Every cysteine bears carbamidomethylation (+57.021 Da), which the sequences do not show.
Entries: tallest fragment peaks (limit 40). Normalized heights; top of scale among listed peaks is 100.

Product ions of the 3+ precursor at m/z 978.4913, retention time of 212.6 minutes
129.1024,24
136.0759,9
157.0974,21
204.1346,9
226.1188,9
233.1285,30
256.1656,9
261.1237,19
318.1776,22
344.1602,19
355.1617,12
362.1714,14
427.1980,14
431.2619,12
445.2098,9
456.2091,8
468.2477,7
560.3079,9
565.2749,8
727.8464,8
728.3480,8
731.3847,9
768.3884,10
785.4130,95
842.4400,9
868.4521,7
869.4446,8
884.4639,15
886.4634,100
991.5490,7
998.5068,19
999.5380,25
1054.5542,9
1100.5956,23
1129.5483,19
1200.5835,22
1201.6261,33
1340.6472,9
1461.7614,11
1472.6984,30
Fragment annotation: y2 +GK (204.1346); y3 +N (318.1776); y4 +I (431.2619); y5 +E (560.3079); y7 +PQ (785.4130); y8 +T (886.4634); y10 +TI (1100.5956); y13 +PYT (1461.7614); y13++ (731.3847); b1 +(+43.01)-I (157.0974); b2 +V (256.1656); b7 (884.4639); b8 +N (998.5068); b9 +M (1129.5483); b9++ (565.2749); b10 +A (1200.5835); b13 +GTN (1472.6984); y7-NH3 (768.3884); y8-H2O (868.4521); y8-NH3 (869.4446); b4-NH3 (468.2477); b12-H2O (1340.6472); b13-H2O++ (727.8464); a1 (129.1024); internal PQ (226.1188); internal PY-CO (233.1285); internal PY (261.1237); internal PYT-H2O (344.1602); internal PQE (355.1617); internal PYT (362.1714); internal TPQE (456.2091); Y immonium (136.0759); b13-H2O++ iso1 (728.3480)
Leading candidate: (+43.01)-IVQTYHVNMAGTNPYTTITPQEINGK, probability 99%
Mods: carbamylation on the N-terminus | Elemental formula: C128H201N35O42S | Calculated monoisotopic mass: 2932.4389 Da | Mass error: +4.5 ppm | Explained intensity: 86% | Cleavages seen: 14 of 25 | Protein match: Alpha-actinin-1 (ACTN1, P12814) | Taxon: Homo sapiens | Order not fixed by the main ion series: Q3-V7, G11-N13, P14-T16, T17-I18, P20-Q21, G25-K26

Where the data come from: Source species: Homo sapiens. Recorded for this sample: material: cell line; strain: KURAMOCHI. The digest was prepared with trypsin. Fragmentation type: HCD.